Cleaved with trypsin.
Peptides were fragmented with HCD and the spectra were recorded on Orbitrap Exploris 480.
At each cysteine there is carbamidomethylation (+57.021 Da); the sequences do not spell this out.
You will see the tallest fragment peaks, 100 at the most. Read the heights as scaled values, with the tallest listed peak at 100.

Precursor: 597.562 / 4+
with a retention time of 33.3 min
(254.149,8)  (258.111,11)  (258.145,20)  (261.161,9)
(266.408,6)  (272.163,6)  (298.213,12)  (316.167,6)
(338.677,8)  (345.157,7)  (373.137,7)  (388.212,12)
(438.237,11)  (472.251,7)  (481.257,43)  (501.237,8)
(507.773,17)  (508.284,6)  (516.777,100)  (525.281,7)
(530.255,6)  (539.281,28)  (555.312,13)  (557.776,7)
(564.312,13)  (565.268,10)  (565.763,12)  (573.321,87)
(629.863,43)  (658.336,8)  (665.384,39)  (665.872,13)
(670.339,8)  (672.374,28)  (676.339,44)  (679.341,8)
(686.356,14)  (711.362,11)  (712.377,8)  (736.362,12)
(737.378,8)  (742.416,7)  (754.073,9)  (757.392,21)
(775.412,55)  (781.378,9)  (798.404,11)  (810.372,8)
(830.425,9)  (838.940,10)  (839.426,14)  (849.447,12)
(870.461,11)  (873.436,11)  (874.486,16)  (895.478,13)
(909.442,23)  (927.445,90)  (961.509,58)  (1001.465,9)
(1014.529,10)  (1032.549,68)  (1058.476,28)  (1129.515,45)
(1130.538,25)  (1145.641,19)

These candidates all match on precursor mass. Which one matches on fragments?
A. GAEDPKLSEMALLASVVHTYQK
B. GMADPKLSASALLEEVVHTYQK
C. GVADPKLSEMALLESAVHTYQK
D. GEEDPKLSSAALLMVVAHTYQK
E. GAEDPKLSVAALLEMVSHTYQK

A, that is, GAEDPKLSEMALLASVVHTYQK.

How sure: almost certain, 99%
Fragment matches: {"438.237": "y3", "539.281": "y4", "676.339": "y5", "338.677": "y5(2+)", "775.412": "y6", "388.212": "y6(2+)", "874.486": "y7", "961.509": "y8", "481.257": "y8(2+)", "1032.549": "y9", "516.777": "y9(2+)", "1145.641": "y10", "573.321": "y10(2+)", "629.863": "y11(2+)", "665.384": "y12(2+)", "838.940": "y15(2+)", "895.478": "y16(2+)", "672.374": "y18(3+)", "258.111": "b3", "373.137": "b4", "711.362": "b7", "798.404": "b8", "927.445": "b9", "1058.476": "b10", "1129.515": "b11", "565.268": "b11(2+)", "757.392": "b15(2+)", "258.145": "y2-17", "658.336": "y5-18", "472.251": "y8-18(2+)", "1014.529": "y9-18", "507.773": "y9-18(2+)", "564.312": "y10-18(2+)", "830.425": "y15-17(2+)", "781.378": "b8-17", "909.442": "b9-18", "254.149": "internal LAS-18", "272.163": "internal LAS", "298.213": "internal ALL", "555.312": "internal PKLSE", "686.356": "internal PKLSEM"}